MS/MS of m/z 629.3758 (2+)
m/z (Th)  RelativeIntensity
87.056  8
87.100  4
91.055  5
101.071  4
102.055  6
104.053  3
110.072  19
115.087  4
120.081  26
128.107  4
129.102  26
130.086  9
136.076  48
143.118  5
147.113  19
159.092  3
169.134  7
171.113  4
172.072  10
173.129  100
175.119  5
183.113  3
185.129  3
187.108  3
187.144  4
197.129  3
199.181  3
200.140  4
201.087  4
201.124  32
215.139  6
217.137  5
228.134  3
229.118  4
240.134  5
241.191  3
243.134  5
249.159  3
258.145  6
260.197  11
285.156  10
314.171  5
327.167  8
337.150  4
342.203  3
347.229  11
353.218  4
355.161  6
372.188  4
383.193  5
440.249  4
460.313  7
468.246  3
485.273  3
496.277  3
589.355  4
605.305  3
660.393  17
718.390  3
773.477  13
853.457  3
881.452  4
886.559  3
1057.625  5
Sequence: SLGNLIAELSLK (confidence 0.99)
Formula: C56H100N14O18
Calculated mass: 1256.7340 Da
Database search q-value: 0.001
Residues the ladder does not order: S1-L2
Peak annotations:
173.13 a2
201.12 b2
129.10 y1-H2O
147.11 y1
660.39 y6
773.48 y7
260.20 y2
347.23 y3
285.16 int LGN
172.07 int GN
130.09 y1-NH3
87.06 Imm-N
460.31 y4
102.06 Imm-E
355.16 b4-NH3
215.14 int EL-CO
258.15 b3
1057.63 y10
243.13 int EL
240.13 b3-H2O
314.17 int IAE
143.12 int LG-CO
589.36 y5
171.11 int LG
372.19 b4
200.14 int NL-CO
201.09 int AE
183.11 b2-H2O
468.25 b5-NH3
185.13 int IA
485.27 b5
228.13 int NL
886.56 y8

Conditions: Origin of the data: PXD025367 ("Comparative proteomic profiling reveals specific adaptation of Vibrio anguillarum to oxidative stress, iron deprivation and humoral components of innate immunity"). Sample details: organism: Vibrio anguillarum. Proteolytic enzyme: trypsin. MS2 spectra: HCD, acquired on Q Exactive.